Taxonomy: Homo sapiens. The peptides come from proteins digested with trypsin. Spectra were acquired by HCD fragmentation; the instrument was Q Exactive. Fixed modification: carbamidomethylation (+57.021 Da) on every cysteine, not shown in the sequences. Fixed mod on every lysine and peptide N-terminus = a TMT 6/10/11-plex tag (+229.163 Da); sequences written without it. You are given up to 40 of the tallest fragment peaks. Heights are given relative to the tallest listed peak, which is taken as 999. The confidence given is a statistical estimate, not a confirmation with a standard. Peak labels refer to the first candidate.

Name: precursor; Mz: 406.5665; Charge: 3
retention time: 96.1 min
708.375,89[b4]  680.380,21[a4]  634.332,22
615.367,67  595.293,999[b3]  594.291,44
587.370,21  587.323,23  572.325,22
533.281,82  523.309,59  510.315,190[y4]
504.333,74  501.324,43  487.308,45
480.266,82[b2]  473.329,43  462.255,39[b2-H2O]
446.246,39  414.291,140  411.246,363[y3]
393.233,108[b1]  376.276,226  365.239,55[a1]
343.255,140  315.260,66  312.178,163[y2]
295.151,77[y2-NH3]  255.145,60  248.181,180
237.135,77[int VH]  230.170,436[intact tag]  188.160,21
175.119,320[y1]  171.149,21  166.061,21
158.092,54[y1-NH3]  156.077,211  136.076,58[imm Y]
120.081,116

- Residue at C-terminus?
  It is arginine (R).

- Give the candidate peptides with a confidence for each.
  - YSDIVVHR (confidence 0.99)

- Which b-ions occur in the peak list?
  b1, b2, b3 and b4.

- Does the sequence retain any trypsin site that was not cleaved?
  Missed cleavages: none.

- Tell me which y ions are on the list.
  y1, y2, y3 and y4.